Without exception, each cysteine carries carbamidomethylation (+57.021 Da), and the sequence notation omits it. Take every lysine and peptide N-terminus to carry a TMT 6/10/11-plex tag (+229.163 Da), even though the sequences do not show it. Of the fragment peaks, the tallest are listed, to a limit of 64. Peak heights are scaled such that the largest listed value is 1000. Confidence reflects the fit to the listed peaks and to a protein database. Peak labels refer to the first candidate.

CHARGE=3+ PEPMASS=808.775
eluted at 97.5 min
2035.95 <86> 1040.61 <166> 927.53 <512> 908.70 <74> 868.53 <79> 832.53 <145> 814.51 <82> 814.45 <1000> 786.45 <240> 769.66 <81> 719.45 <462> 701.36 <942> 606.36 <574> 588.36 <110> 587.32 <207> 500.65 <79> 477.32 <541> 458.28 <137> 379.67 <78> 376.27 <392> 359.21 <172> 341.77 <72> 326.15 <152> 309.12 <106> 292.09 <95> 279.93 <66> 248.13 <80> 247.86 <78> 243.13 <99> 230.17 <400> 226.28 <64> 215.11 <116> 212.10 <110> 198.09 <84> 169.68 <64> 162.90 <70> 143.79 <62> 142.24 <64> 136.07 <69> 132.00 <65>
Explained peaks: {"tag ion": 230.17, "internal LE": 243.13, "b1": 359.21, "y1": 376.27, "b2": 458.28, "y2": 477.32, "b3": 587.32, "y3-H2O": 588.36, "y3": 606.36, "b4": 701.36, "y4": 719.45, "a5": 786.45, "b5": 814.45, "y5-H2O": 814.51, "y5": 832.53, "b6": 927.53, "b7": 1040.61}
Call: EVENLILENT[+79.9663]QLLETK (prob. 0.99)
Modified residues: phosphorylation on T10
Monoisotopic mass: 2423.2966 Da
Bonds covered: 12 of 15
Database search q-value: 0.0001
Protein: C-Jun-amino-terminal kinase-interacting protein 4 (SPAG9, O60271)
Protein positions: 409-424
Measured neutral mass: 2423.303 Da

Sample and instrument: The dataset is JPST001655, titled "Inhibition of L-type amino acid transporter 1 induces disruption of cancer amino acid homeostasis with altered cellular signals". Origin (species): Homo sapiens. Sample conditions: material: biliary tract cancer cells; strain: KKU-100; time: 15 min; extract: Fe(III)-IMAC phosphopeptide enrichment. The peptides come from proteins digested with trypsin. What were the spectra measured on? Q Exactive.